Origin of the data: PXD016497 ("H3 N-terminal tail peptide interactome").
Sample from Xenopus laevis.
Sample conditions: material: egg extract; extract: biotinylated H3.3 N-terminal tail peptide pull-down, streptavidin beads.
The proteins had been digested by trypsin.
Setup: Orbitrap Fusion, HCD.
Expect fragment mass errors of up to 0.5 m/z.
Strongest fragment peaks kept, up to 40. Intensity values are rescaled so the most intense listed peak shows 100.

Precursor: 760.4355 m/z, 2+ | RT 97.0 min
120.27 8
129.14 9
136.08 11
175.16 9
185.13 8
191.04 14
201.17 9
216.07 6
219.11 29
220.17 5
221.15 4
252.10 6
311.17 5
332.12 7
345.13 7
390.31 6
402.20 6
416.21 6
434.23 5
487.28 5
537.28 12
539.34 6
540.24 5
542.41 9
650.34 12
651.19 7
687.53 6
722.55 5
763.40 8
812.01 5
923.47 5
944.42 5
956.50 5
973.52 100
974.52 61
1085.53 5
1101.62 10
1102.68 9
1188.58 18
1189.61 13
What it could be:
1) FALSQPLLLFTNR (very high, 99%)
Explained intensity: 72%; Backbone bonds with an ion: 9 of 12; Measured neutral mass: 1518.856 Da
Ion assignments:
y1 175.16
a2 191.04
b2-H2O 201.17
b2 219.11
b3 332.12
y3 390.31
b4-NH3 402.20
y8++ 487.28
y4 537.28
y9-H2O++ 542.41
y5 650.34
y6 763.40
y8-NH3 956.50
y8 973.52
y8 13C 974.52
y9 1101.62
y9 13C 1102.68
y10 1188.58
y10 13C 1189.61